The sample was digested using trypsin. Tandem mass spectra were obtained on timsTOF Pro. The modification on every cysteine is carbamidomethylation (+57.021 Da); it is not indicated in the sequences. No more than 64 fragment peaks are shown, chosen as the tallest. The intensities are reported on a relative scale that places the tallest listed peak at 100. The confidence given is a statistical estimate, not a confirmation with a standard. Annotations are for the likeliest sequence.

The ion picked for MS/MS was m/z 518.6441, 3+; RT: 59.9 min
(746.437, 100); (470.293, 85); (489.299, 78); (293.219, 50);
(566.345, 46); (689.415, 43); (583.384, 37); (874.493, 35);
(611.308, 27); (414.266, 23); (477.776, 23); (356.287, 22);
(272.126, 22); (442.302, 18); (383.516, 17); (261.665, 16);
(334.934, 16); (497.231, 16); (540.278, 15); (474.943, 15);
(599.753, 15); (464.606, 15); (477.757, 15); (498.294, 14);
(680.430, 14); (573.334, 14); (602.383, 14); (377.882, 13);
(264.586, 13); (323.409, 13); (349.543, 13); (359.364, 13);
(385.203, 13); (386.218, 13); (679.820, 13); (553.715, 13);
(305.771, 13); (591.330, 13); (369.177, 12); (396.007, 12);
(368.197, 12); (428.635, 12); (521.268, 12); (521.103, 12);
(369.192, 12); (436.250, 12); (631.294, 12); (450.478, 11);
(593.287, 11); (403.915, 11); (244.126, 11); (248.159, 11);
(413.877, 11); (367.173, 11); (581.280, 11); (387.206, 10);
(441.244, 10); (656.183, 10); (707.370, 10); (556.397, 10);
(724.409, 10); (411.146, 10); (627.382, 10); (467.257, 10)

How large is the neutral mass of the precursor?
1552.910 Da, where the mass equals 3 times (m/z − 1.00728).

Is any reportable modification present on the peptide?
The answer is no.

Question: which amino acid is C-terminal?
It is lysine (K).

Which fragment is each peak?
248.16: y2 +TK | 489.30: y5 +GAL | 602.38: y6 +I | 689.42: y7 +S | 746.44: y8 +G | 874.49: y9 +Q | 470.29: b4 | 680.43: b6 +LP | 414.27: y4-H2O | 442.30: a4 | 244.13: int KD | 540.28: int PQGSIG

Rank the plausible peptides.
IKDLLPQGSIGALTK, probability 99%

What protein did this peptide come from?
Leukocyte elastase inhibitor (LOC113059422, A0A6P6LGF5, Carassius auratus), residues 179 to 193.